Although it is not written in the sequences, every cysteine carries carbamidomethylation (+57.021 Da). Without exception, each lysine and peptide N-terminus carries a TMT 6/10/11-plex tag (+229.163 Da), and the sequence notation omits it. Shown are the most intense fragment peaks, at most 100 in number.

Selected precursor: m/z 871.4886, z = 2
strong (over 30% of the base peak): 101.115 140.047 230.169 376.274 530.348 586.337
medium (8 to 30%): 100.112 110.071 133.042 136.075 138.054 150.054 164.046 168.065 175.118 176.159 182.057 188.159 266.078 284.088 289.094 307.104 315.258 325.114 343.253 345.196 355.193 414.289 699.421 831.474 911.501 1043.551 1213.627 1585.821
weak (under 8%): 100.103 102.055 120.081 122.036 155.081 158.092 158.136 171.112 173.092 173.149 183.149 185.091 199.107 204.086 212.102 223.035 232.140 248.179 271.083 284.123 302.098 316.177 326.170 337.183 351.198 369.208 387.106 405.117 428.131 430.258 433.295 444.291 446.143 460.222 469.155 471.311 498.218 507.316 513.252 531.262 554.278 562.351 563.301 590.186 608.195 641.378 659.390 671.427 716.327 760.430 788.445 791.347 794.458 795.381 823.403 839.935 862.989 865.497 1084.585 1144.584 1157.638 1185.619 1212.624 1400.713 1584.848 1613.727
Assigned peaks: 376.27: y1; 433.30: y2; 530.35: y3; 659.39: y4; 760.43: y5; 831.47: y6; 1043.55: y8; 343.25: b1; 414.29: b2; 471.31: b3; 586.34: b4; 699.42: b5; 911.50: b7; 1212.62: b10; 641.38: y4-18; 315.26: a1; 671.43: a5; 284.12: internal PDA; 326.17: internal DIP; 102.06: imm. E; 230.17: whole tag
Assignment: LAGDIPDATEPGK
Assignment confidence: near certain, 99%
PTMs: only the fixed ones | Formula: C71[13C]8H130N16[15N]2O25 | Mass error: -2.1 ppm | Intensity explained: 36% | Protein: SEC7 domain-containing protein (NEMVEDRAFT_v1g102625, A7S350) | Residues: 104-116 | Organism: Nematostella vectensis | Peptide ends: one end was not made by the enzyme | Order not shown by the fragments: P6-D7

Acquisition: Sample origin: Nematostella vectensis. The sample: material: decellularized mesoglea (extracellular matrix). Enzyme: trypsin. The experiment used Q Exactive as its mass spectrometer.